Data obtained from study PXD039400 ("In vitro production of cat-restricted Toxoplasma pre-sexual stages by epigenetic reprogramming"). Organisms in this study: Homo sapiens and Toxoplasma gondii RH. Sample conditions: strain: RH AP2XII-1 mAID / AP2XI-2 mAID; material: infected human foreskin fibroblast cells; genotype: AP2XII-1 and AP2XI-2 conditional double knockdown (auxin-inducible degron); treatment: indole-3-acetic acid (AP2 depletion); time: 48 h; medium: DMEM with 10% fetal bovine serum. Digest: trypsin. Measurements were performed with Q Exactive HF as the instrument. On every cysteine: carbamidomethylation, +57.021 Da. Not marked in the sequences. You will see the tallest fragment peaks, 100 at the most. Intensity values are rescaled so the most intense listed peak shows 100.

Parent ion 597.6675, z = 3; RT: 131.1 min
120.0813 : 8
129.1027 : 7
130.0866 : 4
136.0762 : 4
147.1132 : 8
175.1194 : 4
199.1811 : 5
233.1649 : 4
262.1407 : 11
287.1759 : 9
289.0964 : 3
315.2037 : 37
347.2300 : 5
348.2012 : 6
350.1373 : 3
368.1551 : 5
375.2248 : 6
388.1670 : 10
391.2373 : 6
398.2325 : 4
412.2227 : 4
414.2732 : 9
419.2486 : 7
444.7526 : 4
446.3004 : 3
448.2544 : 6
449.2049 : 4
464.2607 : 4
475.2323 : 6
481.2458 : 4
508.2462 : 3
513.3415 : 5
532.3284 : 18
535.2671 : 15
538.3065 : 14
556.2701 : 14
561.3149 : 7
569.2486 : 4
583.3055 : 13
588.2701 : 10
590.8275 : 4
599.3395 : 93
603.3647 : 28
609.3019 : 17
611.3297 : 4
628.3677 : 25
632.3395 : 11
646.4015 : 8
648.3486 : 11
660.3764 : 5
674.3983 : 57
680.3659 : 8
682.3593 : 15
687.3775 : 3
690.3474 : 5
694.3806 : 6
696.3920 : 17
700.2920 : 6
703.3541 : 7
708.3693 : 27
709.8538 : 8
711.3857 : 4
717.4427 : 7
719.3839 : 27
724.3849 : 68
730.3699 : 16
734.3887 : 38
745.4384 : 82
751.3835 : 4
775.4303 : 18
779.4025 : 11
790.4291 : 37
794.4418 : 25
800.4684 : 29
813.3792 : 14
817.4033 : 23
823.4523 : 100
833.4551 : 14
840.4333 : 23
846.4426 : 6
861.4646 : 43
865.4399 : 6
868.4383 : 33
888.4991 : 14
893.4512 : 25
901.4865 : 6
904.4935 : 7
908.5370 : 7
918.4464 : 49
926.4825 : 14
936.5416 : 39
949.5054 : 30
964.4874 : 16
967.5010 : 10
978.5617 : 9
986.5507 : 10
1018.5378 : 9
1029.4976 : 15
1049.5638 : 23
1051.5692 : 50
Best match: APIHLAAAPSSFDVVPAK (secure, 99%)
Chemical formula: C83H131N21O23
Theoretical neutral mass: 1789.9727 Da
Share of listed intensity explained: 23%
Cleavages seen: 11 of 17
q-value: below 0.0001
Fragment ions: 120.08 = F immonium, 129.10 = y1-H2O, 130.09 = y1-NH3, 147.11 = y1, 315.20 = y3, 350.14 = internal-SFD, 414.27 = y4, 449.20 = internal-SFDV, 513.34 = y5, 532.33 = b5, 603.36 = b6, 628.37 = y6, 646.40 = a7, 674.40 = b7, 680.37 = b14-H2O++, 717.44 = a8, 745.44 = b8, 775.43 = y7, 949.51 = y9